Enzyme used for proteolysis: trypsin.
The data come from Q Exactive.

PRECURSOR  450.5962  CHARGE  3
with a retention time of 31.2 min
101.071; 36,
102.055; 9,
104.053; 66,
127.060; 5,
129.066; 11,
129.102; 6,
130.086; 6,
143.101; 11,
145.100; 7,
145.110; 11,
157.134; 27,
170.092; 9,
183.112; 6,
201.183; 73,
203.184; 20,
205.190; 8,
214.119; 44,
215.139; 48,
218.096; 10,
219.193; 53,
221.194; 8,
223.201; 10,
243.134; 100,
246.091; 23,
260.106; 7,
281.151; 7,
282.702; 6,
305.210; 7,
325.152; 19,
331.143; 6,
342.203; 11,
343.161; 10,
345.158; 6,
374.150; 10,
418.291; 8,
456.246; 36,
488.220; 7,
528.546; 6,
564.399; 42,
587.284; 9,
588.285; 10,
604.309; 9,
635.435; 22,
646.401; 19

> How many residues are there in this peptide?
Peptide length = 9 residues.

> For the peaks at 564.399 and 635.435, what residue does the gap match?
The separation is 71.036, consistent with alanine (A) at residue mass 71.037.

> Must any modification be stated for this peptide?
The answer is yes: an iTRAQ 8-plex tag on K9.

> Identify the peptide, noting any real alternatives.
LEVNMQALK[iTRAQ8plex]
Conf.: 0.99
Alternatives: none

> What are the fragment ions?
101.071 imm(Q); 102.055 imm(E); 104.053 imm(M); 215.139 a2+; 243.134 b2+; 282.702 y2++; 305.210 tag ion; 325.152 int EVN-H2O; 331.143 int MQA; 342.203 b3+; 343.161 int EVN; 345.158 int VNM; 374.150 int NMQ; 456.246 b4+; 564.399 y2+; 587.284 b5+; 635.435 y3+

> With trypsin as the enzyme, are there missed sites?
No site was missed.